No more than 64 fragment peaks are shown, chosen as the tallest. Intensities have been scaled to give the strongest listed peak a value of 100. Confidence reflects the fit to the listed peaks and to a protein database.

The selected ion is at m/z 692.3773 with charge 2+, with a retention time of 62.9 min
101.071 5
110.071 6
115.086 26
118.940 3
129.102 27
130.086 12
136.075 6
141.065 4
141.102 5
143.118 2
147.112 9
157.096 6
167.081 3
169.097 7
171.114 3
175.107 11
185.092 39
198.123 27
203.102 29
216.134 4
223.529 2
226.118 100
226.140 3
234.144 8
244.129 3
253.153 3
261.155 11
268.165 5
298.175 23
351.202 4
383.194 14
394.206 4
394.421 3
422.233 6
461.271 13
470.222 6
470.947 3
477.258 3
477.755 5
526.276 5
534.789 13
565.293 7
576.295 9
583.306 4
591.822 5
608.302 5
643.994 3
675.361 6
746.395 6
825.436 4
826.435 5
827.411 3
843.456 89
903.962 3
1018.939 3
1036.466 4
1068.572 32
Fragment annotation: {"y1 +K": 147.112, "y2 +N": 261.155, "y4 +SI": 461.271, "y5 +D": 576.295, "y6 +V": 675.361, "y7 +A": 746.395, "y8 +P": 843.456, "y8^2": 422.233, "y10 +PQ": 1068.572, "y10^2": 534.789, "b2 +TT": 203.102, "y1-18": 129.102, "y1-17": 130.086, "y2-17": 244.129, "y8-18": 825.436, "y8-17": 826.435, "y9-18^2": 477.258, "y9-17^2": 477.755, "y10-17^2": 526.276, "b2-18": 185.092, "b3-18": 298.175, "a2": 175.107, "int. PA-28": 141.102, "int. AV-28": 143.118, "int. PA": 169.097, "int. AV": 171.114, "int. PQ-28": 198.123, "int. PQ": 226.118, "int. PAV": 268.165, "int. PAVD": 383.194, "int. PQPA": 394.206, "int. PAVDS": 470.222, "int. PAVDSI": 583.306, "int. PQPAVD": 608.302, "imm. Q": 101.071}
Peptide candidates:
1. TTIPQPAVDSINK (99%)
Elemental formula: C60H102N16O21; Share of listed intensity explained: 83%; Cleavages seen: 9 of 12; Protein: Isocitrate dehydrogenase [NAD] subunit 2, mitochondrial (DASC09_009100, A0AAV5QGK1); Order taken from the database: P4-Q5, S10-I11

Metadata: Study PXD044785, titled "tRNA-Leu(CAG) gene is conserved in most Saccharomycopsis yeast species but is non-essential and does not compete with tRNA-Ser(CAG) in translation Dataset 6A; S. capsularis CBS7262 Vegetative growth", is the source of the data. Organism: Saccharomycopsis capsularis. Sample conditions: strain: CBS7262; material: cells; time: vegetative growth, 3 days; medium: YPD agar. enzyme=trypsin. Spectra were acquired by HCD fragmentation; the instrument was Q Exactive.